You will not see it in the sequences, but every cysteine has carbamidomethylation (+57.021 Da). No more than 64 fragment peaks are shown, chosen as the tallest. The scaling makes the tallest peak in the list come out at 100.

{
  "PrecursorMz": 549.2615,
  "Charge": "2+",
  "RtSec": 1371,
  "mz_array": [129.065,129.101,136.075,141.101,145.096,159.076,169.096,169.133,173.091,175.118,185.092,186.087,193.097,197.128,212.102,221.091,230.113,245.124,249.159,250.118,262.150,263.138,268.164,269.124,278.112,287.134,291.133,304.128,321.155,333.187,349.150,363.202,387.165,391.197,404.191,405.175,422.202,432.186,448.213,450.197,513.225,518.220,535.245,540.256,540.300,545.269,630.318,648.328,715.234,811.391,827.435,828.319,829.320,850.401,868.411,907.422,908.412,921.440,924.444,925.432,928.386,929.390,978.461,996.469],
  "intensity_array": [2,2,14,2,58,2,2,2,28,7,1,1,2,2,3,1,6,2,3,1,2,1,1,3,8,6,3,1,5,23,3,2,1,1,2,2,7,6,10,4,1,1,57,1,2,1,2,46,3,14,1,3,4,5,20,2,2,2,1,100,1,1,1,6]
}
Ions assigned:
- y1, 175.118
- y2, 262.150
- y3, 333.187
- y4, 448.213
- y5, 535.245
- y6, 648.328
- y7, 811.391
- y8, 868.411
- y9, 925.432
- y10, 996.469
- b2, 173.091
- b3, 230.113
- b4, 287.134
- b5, 450.197
- y2-17, 245.124
- y5-17, 518.220
- y6-18, 630.318
- y8-18, 850.401
- y9-18, 907.422
- y9-17, 908.412
- y10-18, 978.461
- b3-18, 212.102
- b4-18, 269.124
- b5-18, 432.186
- b6-18, 545.269
- a2, 145.096
- a5, 422.202
- parent-18^2, 540.256
- int AG, 129.065
- int AS, 159.076
- int AGG, 186.087
- int GY-28, 193.097
- int GY, 221.091
- int GGY, 278.112
- int AGGY, 349.150
- int GGYI, 391.197
- Imm-Y, 136.075
Likeliest peptide: TAGGYISN[Deamidated]ASR [secure, 99%]
PTMs: deamidation on N8
Theoretical neutral mass: 1096.5149 Da
Precursor error: -5.9 ppm
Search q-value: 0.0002
Species: Flavobacterium johnsoniae
Residues whose order the peaks leave open: none

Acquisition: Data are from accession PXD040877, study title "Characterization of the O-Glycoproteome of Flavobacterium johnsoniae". The sample under study is from Flavobacterium johnsoniae UW101. Sample details: strain: UW101; material: soluble fraction; extract: SDS-PAGE gel bands, trypsin digest. Peptides were produced with trypsin as the protease. Instrument of acquisition: Orbitrap Fusion Lumos.